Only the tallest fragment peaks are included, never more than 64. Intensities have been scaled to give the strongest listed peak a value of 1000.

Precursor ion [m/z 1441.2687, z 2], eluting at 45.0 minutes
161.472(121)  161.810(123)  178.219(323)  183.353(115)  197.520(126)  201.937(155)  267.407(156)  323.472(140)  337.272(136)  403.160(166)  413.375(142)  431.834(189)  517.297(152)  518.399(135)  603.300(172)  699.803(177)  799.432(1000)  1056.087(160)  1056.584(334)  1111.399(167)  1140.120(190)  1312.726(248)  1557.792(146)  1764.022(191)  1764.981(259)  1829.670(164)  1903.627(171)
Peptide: ITTADTPAPYSPVLLKDWLPNAGDVVK - uncertain, 60%
Annotation:
m/z 517.297: y5
m/z 603.300: b6
m/z 799.432: y8
m/z 1056.087: y19++
m/z 1056.584: y19++ iso1
m/z 1140.120: y21++
m/z 1764.022: y16

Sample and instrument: Species of origin: Flavobacterium johnsoniae UW101. The sample: strain: UW101; extract: SDS-PAGE gel bands, trypsin digest. Digested with trypsin. Instrument | Orbitrap Fusion Lumos.